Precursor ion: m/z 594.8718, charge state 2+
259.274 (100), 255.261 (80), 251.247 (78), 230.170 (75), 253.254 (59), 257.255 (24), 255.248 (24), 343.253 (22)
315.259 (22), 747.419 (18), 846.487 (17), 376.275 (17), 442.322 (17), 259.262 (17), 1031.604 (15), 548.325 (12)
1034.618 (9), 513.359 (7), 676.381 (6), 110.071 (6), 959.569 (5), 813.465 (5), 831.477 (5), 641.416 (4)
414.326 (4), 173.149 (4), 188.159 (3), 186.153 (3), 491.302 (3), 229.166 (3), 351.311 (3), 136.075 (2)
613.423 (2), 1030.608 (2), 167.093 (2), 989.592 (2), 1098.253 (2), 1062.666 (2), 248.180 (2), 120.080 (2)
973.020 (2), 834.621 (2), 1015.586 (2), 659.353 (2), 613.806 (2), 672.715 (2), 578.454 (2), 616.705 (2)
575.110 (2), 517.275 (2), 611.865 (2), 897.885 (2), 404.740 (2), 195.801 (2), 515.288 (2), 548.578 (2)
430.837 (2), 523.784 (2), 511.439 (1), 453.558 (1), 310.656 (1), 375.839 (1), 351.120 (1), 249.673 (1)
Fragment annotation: {"y1": 376.275, "y2": 491.302, "y3": 548.325, "y4": 676.381, "y5": 747.419, "y6": 846.487, "b1": 343.253, "b2": 442.322, "b3": 513.359, "b4": 641.416, "b6": 813.465, "y4-17": 659.353, "a1": 315.259, "a2": 414.326, "a4": 613.423, "cleaved tag": 230.170}
Top candidate: (tmt)-IVAQGDK(tmt)
Estimated confidence: very high, 99%
Modified residues: a TMT 6/10/11-plex tag on the N-terminus and a TMT 6/10/11-plex tag on K7; Precursor mass error: +0.9 ppm; Bonds covered: 6 of 6; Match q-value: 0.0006; Observed mass: 1187.729 Da

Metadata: The sample is from Mytilus galloprovincialis. The sample: run type: fraction series; material: hemocytes; tmt mix: 5 control and 5 Vibrio splendidus infected pools; fraction: high pH fraction 5. The peptides result from digestion with trypsin. Acquisition instrument: LTQ Orbitrap Elite.